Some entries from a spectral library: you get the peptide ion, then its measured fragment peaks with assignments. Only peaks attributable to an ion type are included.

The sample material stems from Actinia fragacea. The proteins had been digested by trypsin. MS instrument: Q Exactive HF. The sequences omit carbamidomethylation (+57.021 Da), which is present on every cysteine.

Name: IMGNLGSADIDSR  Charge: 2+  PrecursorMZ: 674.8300
• 820.376 [1.00] y8
• 1104.524 [0.68] y11
• 217.136 [0.56] a2
• 262.150 [0.50] y2
• 933.461 [0.24] y9
• 245.131 [0.20] b2
• 763.355 [0.19] y7
• 303.111 [0.19] int(MGN)
• 416.195 [0.17] b4
• 490.260 [0.15] y4
• 175.118 [0.11] y1
• 1235.563 [0.11] y12
• 1087.495 [0.11] b11
• 388.200 [0.10] a4
• 605.288 [0.09] y5
• 1047.505 [0.09] y10
• 104.053 [0.08] immonium M
• 285.155 [0.07] int(GNL)
• 172.071 [0.07] int(GN)
• 228.134 [0.06] int(NL)
• 501.283 [0.06] a5
• 200.139 [0.05] int(NL-28)
• 302.152 [0.05] b3
• 377.177 [0.05] y3
• 529.278 [0.04] b5
• 955.456 [0.04] b10-17
• 1218.533 [0.03] y12-17
• 802.366 [0.03] y8-18
• 189.068 [0.03] int(MG)
How sure: 99%

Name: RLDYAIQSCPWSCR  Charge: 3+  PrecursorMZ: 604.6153
• 705.311 [1.00] y5
• 619.318 [0.83] b5
• 732.401 [0.51] b6
• 952.372 [0.34] y7
• 136.075 [0.26] immonium Y
• 101.071 [0.22] immonium Q
• 353.159 [0.21] y5(2+)
• 175.119 [0.21] y1
• 133.043 [0.19] immonium C(cam)
• 422.180 [0.17] y3
• 608.259 [0.17] y4
• 704.408 [0.16] a6
• 860.459 [0.15] b7
• 865.342 [0.12] y6
• 548.279 [0.12] b4
• 947.489 [0.11] b8
• 1080.424 [0.11] y8
• 591.322 [0.10] a5
• 385.217 [0.10] b3
• 929.483 [0.09] b8-18
• 159.091 [0.06] immonium W
• 284.139 [0.05] int(PW)
• 158.092 [0.05] y1-17
• 919.493 [0.05] a8
• 248.070 [0.05] int(SC)
• 256.144 [0.05] int(PW-28)
• 242.150 [0.05] int(IQ)
How sure: 99%

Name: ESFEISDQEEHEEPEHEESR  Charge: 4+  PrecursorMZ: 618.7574
• 120.081 [1.00] immonium F
• 622.915 [0.43] y15(3+)
• 933.869 [0.35] y15(2+)
• 277.117 [0.34] int(FE)
• 215.138 [0.28] int(EI-28)
• 883.387 [0.23] y7
• 102.055 [0.19] a1
• 249.123 [0.18] int(FE-28)
• 442.197 [0.17] y7(2+)
• 639.768 [0.16] y10(2+)
• 189.086 [0.14] a2
• 262.150 [0.14] y2
• 199.071 [0.13] b2-18
• 657.291 [0.13] y5
• 768.810 [0.13] y12(2+)
• 329.150 [0.13] y5(2+)
• 520.234 [0.12] y4
• 824.327 [0.12] y13-17(2+)
• 110.071 [0.12] immonium H
• 346.139 [0.12] b3-18
• 890.354 [0.11] y14(2+)
• 704.289 [0.10] y11(2+)
• 475.181 [0.10] b4-18
• 175.119 [0.09] y1
• 594.239 [0.09] y14(3+) isotope
• 1012.432 [0.09] y8
• 660.609 [0.09] y16(3+)
• 990.402 [0.09] y16(2+)
• 101.071 [0.09] immonium Q
• 925.363 [0.08] y15-17(2+)
• 1141.473 [0.07] y9
• 203.066 [0.07] int(SD)
• 832.842 [0.07] y13(2+)
• 555.563 [0.07] y13(3+)
• 593.903 [0.07] y14(3+)
• 217.081 [0.07] b2
• 391.193 [0.06] y3
• 243.134 [0.06] int(EI)
• 924.861 [0.05] y15-18(2+)
• 244.092 [0.05] int(DQ)
How sure: 99%

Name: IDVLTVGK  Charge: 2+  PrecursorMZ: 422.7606
• 616.402 [1.00] y6
• 404.249 [0.83] y4
• 731.426 [0.79] y7
• 517.333 [0.75] y5
• 229.118 [0.59] b2
• 147.112 [0.53] y1
• 129.102 [0.52] y1-18
• 204.134 [0.49] y2
• 201.123 [0.46] a2
• 303.201 [0.33] y3
• 130.086 [0.33] y1-17
• 296.196 [0.21] int(VLT-18)
• 328.186 [0.17] b3
• 240.133 [0.11] int(TVG-18)
• 429.233 [0.10] int(DVLT)
• 258.144 [0.10] int(TVG)
• 186.123 [0.10] y2-18
• 187.107 [0.09] y2-17
• 314.206 [0.09] int(VLT)
• 357.212 [0.08] y7-18(2+)
How sure: 98%